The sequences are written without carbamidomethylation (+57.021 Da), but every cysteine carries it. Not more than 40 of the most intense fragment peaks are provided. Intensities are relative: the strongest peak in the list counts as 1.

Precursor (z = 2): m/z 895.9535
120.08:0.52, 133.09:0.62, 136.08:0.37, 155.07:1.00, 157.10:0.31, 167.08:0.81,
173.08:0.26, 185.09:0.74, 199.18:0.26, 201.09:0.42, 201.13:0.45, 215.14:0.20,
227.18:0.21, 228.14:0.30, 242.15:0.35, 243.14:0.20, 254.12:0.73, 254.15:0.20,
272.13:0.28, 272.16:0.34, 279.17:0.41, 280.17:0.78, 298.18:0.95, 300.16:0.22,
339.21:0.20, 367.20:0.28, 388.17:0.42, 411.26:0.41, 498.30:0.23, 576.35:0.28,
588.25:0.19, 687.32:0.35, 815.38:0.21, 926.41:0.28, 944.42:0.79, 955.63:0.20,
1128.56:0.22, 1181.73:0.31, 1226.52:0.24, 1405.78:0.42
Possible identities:
#1 EAVQCVQELASPSLLF [99%]
Chemical formula: C79H127N19O26S | Theoretical neutral mass: 1789.8920 Da | Bond coverage: 9 of 15 | Protein's organism: Homo sapiens | Neutral mass: 1789.892 Da | Cleavage: one end was not made by the enzyme
Identified fragments:
- internal PSL, 298.18
- b8, 944.42
- internal PSL-H2O, 280.17
- internal SPS-H2O, 254.12
- immonium F, 120.08
- b2, 201.09
- internal VQC, 388.17
- y2, 279.17
- internal PSLL, 411.26
- b6, 687.32
- a3, 272.16
- b8-H2O, 926.41
- internal SPS, 272.13
- y5, 576.35
- b10, 1128.56
- b3, 300.16
- b7, 815.38
- b5, 588.25

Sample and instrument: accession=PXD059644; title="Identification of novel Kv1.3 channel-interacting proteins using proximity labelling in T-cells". The specimen is from Homo sapiens. Enzymatic digestion was performed using trypsin. Acquisition was done on Q Exactive. Charge deconvolution was applied to those fragments whose charge was readable.